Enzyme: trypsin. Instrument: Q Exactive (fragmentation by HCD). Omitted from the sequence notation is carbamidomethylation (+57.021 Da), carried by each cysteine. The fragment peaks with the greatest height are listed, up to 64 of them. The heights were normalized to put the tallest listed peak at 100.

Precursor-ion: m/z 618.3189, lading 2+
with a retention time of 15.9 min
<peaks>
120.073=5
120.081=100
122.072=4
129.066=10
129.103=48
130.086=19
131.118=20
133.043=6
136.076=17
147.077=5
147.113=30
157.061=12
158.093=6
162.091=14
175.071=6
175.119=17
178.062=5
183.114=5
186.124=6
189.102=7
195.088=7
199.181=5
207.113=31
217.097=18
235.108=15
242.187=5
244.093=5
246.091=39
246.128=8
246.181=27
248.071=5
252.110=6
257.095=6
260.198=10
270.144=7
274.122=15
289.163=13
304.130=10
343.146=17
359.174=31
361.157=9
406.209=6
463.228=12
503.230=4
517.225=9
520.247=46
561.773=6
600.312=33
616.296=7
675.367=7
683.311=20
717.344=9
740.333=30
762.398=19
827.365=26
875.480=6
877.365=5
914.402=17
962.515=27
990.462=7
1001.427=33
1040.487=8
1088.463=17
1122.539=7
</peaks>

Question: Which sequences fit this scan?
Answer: ICSISGKEDVK [firm]

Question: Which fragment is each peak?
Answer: 147.113 is y1; 246.181 is y2; 675.367 is y6; 762.398 is y7; 875.480 is y8; 962.515 is y9; 1122.539 is y10; 561.773 is y10++; 274.122 is b2; 361.157 is b3; 990.462 is b9; 129.103 is y1-H2O; 130.086 is y1-NH3; 343.146 is b3-H2O; 246.128 is a2; 133.043 is imm. C(cam)

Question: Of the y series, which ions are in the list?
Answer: y1, y2, y6, y7, y8, y9 and y10.

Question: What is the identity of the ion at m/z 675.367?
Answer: The ion observed at m/z 675.367 is y6. It represents the last 6 residues (GKEDVK), charge 1+.